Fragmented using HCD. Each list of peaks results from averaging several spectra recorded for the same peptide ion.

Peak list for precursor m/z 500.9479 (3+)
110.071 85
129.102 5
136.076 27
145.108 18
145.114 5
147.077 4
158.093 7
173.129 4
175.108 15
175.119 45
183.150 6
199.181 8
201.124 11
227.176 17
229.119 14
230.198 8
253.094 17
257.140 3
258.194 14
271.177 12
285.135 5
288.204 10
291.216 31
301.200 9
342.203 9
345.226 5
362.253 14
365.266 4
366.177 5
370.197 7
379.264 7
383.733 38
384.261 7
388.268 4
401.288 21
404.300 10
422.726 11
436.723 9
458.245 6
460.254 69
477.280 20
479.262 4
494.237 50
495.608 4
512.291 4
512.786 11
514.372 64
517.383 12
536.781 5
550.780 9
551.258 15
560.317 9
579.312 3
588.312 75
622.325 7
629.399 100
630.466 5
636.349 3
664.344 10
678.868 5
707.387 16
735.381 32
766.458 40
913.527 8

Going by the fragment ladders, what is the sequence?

Converting the precursor at m/z 500.9479 (3+) to neutral mass gives 1499.822 Da.

y series from the C-terminal end, starting value H2O + H+ (19.018):
y1 175.119: +156.101 = R
y2 288.204: +113.085 = L/I
y3 401.288: +113.084 = L/I
y4 514.372: +113.084 = L/I
y5 629.399: +115.027 = D
y6 766.458: +137.059 = H
y7 913.527: +147.069 = F
From the last y ion to the intact peptide (MH+): 587.30 = a gap (residues unknown)

b ladder as read from the N-terminus, with a proton (1.007) as the base:
b1 258.194: +257.187 = L/I with the terminal +144.10
b2 345.226: +87.032 = S
b3 460.254: +115.028 = D
b4 588.312: +128.058 = Q
b5 735.381: +147.069 = F

The sequence assigned to this spectrum is [iTRAQ4plex]-LSDQFHDILIR, and its computed mass is 1499.822 Da. These steps cannot tell L from I.

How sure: near certain
Peak identities: y1 (175.12) | y2 (288.20) | y3 (401.29) | y4 (514.37) | y5 (629.40) | y6 (766.46) | y6++ (383.73) | y7 (913.53) | y10++ (622.33) | b1 (258.19) | b2 (345.23) | b3 (460.25) | b4 (588.31) | b5 (735.38) | b6++ (436.72) | b7++ (494.24) | b8++ (550.78) | y1-NH3 (158.09) | y2-NH3 (271.18) | y3-NH3 (384.26) | y8-H2O++ (512.29) | y8-NH3++ (512.79) | a1 (230.20) | a4 (560.32) | a5 (707.39) | internal-IL-CO (199.18) | internal-DI-CO (201.12) | internal-IL (227.18) | internal-DI (229.12) | internal-HD (253.09) | internal-FH-CO (257.14) | internal-FH (285.14) | internal-DIL (342.20) | internal-HDI (366.18) | internal-HDIL (479.26) | imm(H) (110.07) | intact tag (145.11)